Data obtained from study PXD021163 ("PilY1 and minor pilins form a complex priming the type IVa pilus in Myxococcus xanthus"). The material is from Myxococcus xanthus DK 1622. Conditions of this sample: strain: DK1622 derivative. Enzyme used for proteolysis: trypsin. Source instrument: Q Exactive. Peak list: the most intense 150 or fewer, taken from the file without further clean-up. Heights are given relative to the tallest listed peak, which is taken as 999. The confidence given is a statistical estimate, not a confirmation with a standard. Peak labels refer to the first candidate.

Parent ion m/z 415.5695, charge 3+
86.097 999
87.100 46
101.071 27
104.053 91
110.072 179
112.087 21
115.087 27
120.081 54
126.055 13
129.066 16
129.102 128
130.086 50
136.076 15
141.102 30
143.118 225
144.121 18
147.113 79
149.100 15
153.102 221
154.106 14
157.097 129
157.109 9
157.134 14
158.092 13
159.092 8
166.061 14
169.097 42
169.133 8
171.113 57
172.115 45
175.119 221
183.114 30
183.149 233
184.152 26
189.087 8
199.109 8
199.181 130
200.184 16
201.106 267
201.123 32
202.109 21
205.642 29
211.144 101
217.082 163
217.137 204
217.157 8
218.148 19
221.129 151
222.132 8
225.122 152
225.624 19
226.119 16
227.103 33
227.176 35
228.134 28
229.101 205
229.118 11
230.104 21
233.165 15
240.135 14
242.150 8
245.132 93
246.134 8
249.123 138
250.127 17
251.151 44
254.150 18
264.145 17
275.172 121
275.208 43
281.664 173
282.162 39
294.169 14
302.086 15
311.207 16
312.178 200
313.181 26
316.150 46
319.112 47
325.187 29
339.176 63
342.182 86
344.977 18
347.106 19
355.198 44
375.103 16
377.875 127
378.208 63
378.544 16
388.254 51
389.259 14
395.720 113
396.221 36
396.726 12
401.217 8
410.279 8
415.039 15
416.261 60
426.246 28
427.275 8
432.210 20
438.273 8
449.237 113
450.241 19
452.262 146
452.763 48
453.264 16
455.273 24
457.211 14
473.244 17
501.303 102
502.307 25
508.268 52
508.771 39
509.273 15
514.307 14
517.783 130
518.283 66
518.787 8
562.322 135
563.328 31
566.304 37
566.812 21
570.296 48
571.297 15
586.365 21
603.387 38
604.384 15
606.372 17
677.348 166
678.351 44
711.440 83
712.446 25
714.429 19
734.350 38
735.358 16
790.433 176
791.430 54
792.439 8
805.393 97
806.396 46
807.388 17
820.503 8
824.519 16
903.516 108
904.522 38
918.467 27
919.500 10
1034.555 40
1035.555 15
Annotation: 86.097 L/I immonium | 87.100 L/I immonium M+1 | 104.053 M immonium | 110.072 H immonium | 112.087 R-NH3 immonium | 157.109 y1-H2O | 158.092 y1-NH3 | 175.119 y1 | 183.149 a2 | 184.152 a2 M+1 | 199.181 int(LL-CO) | 200.184 int(LL-CO) M+1 | 201.106 int(PM-CO) | 201.123 int(LD-CO) | 202.109 int(PM-CO) M+1 | 211.144 b2 | 217.137 int(ML-CO) | 225.122 y3(2+) | 225.624 y3(2+) M+1 | 227.176 int(LL) | 229.101 int(PM) | 229.118 int(LD) | 230.104 int(PM) M+1 | 245.132 int(ML) | 246.134 int(ML) M+1 | 251.151 int(LH) | 281.664 y4(2+) | 294.169 y2-H2O | 312.178 y2 | 313.181 y2 M+1 | 339.176 y5(2+) | 342.182 b3 | 377.875 y9(3+) | 378.208 y9(3+) M+1 | 378.544 y9(3+) M+2 | 395.720 y6(2+) | 396.221 y6(2+) M+1 | 396.726 y6(2+) M+2 | 427.275 a4 | 432.210 y3-NH3 | 449.237 y3 | 450.241 y3 M+1 | 452.262 y7(2+) | 452.763 y7(2+) M+1 | 453.264 y7(2+) M+2 | 455.273 b4 | 473.244 int(MLLD) | 517.783 y8(2+) | 518.283 y8(2+) M+1 | 518.787 y8(2+) M+2 | 562.322 y4 | 563.328 y4 M+1 | 566.304 y9(2+) | 570.296 int(PMLLD) | 571.297 int(PMLLD) M+1 | 677.348 y5 | 678.351 y5 M+1 | 790.433 y6 | 791.430 y6 M+1 | 792.439 y6 M+2 | 903.516 y7 | 904.522 y7 M+1 | 1034.555 y8 | 1035.555 y8 M+1
Proposed sequence: LPMLLDLHHR
Assignment confidence: firm
Modified residues: none
Formula: C56H93N17O13S
Error: +0.6 ppm
Matched intensity: 62%
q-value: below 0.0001
Protein: Serine hydroxymethyltransferase-like domain-containing protein (MXAN_4593, Q1D3L2)
Residues: 59-68
Observed mass: 1243.687 Da
Order taken from the database: none